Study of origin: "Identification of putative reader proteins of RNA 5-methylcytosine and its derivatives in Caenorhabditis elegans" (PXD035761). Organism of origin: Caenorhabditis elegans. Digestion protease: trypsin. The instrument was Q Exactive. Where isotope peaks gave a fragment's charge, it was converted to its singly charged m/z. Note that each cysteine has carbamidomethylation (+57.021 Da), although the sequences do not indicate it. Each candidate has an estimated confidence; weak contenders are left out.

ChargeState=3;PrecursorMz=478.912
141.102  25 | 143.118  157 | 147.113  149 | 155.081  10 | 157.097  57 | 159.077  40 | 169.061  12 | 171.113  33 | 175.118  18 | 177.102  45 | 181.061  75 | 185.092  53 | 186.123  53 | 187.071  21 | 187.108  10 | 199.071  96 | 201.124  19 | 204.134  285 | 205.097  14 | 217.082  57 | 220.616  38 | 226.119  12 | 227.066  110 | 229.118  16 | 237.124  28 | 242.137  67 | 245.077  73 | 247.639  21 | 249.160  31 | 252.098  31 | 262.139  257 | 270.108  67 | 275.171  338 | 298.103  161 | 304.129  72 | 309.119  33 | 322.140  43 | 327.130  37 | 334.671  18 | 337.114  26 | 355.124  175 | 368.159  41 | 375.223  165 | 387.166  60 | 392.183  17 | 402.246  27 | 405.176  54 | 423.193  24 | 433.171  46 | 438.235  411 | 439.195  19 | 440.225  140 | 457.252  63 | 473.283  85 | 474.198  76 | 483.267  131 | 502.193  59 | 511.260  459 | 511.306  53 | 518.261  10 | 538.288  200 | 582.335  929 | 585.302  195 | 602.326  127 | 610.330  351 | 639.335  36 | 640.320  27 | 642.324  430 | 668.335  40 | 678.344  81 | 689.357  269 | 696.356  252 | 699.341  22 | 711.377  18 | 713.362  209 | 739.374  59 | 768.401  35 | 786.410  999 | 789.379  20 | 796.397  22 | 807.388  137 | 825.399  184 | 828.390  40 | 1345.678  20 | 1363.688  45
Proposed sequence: APRDAVEGTYIDK
Posterior probability: 99%
Modifications: none | Formula: C62H99N17O22 | Calculated mass: 1433.7151 Da | Backbone bonds with an ion: 10 of 12 | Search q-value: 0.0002 | Source protein: Small ribosomal subunit protein uS17 (rps-11, Q20206)
Explained peaks:
582.335 → a6
511.260 → b5
610.330 → b6
262.139 → y2
696.356 → y6
538.288 → y4
825.399 → y7
375.223 → y3
147.113 → y1
440.225 → b4
807.388 → y7-H2O
483.267 → a5
678.344 → y6-H2O
304.129 → internal GTY-H2O
739.374 → b7
1363.688 → y12
322.140 → internal GTY
668.335 → internal PRDAVE
220.616 → b4++
639.335 → y5
768.401 → a8
141.102 → a2
796.397 → b8
1345.678 → y12-H2O
711.377 → a7
392.183 → internal YID